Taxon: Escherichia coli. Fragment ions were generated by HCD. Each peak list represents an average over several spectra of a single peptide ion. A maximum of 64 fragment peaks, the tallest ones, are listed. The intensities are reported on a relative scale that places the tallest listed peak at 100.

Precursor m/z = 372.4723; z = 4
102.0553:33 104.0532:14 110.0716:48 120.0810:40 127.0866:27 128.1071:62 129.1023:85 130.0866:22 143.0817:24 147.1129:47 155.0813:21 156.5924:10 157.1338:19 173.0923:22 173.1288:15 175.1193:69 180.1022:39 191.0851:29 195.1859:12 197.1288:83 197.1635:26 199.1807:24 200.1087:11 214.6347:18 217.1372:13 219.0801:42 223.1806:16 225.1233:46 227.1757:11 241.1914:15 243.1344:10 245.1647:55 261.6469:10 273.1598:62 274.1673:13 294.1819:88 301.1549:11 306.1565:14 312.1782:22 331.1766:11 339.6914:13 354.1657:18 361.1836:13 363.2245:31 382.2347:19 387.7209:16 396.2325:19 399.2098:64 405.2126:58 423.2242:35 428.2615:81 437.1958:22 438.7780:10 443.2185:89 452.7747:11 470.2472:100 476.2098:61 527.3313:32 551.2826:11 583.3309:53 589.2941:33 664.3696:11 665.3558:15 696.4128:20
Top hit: KIPAHMIIIASHR (confident)
Calculated monoisotopic mass: 1485.8602 Da | Matched intensity: 29% | Cleavages seen: 7 of 12 | Source protein: Universal stress protein F (uspF, P37903) | Protein positions: 105-117 | Organism: Escherichia coli
Peak annotations:
ion	m/z
imm(M)	104.0532
imm(H)	110.0716
y2++	156.5924
y1	175.1193
b4-NH3++	197.1288
y3++	200.1087
int. PAH	306.1565
y2	312.1782
b6-NH3++	331.1766
b6++	339.6914
b7-NH3++	387.7209
b7++	396.2325
y3	399.2098
int. PAHM	437.1958
b8++	452.7747
y4	470.2472
y5	583.3309
y6	696.4128